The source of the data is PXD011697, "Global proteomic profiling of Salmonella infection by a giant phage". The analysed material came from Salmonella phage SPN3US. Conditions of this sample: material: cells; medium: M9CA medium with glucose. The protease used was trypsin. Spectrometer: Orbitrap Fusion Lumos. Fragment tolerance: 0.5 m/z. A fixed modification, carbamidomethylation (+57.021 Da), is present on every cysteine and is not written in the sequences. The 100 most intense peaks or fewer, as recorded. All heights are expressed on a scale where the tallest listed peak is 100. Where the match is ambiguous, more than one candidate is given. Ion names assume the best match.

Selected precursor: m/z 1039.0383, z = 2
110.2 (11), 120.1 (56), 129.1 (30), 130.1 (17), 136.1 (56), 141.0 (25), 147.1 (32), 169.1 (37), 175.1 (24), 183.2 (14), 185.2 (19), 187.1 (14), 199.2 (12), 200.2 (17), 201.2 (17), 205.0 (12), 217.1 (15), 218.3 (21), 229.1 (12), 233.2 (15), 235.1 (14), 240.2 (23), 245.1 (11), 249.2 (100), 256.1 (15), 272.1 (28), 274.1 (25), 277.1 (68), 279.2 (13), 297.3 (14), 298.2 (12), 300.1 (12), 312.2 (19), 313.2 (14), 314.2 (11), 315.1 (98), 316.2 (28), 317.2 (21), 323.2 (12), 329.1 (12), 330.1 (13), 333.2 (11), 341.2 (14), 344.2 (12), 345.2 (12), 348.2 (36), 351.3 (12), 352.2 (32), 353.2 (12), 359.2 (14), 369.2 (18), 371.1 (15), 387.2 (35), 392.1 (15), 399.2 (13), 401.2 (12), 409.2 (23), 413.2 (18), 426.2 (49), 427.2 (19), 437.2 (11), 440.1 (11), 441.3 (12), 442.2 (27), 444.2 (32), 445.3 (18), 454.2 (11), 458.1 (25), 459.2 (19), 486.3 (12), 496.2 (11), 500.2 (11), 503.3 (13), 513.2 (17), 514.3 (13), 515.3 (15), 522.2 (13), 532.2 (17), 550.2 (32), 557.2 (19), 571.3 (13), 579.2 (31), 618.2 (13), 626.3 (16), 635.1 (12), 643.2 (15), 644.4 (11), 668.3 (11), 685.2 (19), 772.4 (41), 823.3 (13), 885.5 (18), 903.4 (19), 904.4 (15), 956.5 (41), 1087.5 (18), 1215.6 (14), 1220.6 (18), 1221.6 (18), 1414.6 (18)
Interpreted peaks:
147.1: y1 +K
218.3: y2 +A
315.1: y3 +P
444.2: y4 +E
557.2: y5 +I
772.4: y7 +SQ
885.5: y8 +L
956.5: y9 +A
1087.5: y10 +M
1215.6: y11 +Q
1414.6: y13 +AQ
277.1: b2 +YI
348.2: b3 +A
550.2: b5 +SD
426.2: y4-18
668.3: y6-17
330.1: b3-18
532.2: b5-18
249.2: a2
522.2: a5
Peptide candidates:
* YIASDIAQQMALSQIEPAK (confident)
Chemical formula: C91H149N23O30S; Theoretical neutral mass: 2076.0561 Da; Error: +2.8 ppm; Matched intensity: 33%; Bond coverage: 14 of 18; Measured neutral mass: 2076.062 Da; Stretches of unproven order: Y1-I2, S4-D5, A7-Q8, S13-Q14